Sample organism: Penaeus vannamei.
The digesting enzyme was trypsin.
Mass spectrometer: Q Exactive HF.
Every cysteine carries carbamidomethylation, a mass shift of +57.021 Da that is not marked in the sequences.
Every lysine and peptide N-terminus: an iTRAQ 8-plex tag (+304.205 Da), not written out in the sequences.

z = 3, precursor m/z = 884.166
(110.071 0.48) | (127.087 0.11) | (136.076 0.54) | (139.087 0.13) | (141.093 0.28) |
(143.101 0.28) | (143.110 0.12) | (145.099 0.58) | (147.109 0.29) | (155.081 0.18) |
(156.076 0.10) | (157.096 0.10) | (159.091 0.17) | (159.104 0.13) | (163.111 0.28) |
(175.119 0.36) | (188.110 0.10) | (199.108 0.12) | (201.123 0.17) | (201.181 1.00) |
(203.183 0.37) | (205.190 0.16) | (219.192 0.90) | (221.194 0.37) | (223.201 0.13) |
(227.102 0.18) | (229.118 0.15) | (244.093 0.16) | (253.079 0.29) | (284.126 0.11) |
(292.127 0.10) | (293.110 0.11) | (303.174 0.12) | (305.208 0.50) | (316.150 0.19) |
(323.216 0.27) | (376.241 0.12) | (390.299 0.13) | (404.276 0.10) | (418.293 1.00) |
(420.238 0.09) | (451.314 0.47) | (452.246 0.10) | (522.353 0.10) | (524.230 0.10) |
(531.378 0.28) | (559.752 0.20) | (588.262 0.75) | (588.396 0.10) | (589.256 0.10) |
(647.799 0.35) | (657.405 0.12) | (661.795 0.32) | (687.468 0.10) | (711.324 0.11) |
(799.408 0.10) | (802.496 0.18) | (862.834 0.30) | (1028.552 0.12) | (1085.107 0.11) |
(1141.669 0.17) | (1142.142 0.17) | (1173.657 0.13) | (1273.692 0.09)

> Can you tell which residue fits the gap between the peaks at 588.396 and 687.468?
It works out to 99.072, which fits valine (V) (residue mass 99.068).

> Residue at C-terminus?
Lysine (K)

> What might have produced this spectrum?
IIGVDINEDKFEM(ox)AK
Certainty: very strong, 99%
Next best: none

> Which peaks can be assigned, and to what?
451.314: y1+ +K
522.353: y2+ +A
418.293: b1+ +I
531.378: b2+ +I
588.396: b3+ +G
687.468: b4+ +V
802.496: b5+ +D
1273.692: b9+
390.299: a1+
862.834: p-CH4SO+++

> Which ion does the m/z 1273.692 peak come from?
The ion observed at m/z 1273.692 is b9+. It represents the first 9 residues (IIGVDINED), charge 1+.

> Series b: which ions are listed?
b1, b2, b3, b4, b5 and b9.

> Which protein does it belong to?
S-(hydroxymethyl)glutathione dehydrogenase (C7M84_023832, A0A423U2Q9), residues 221 to 235.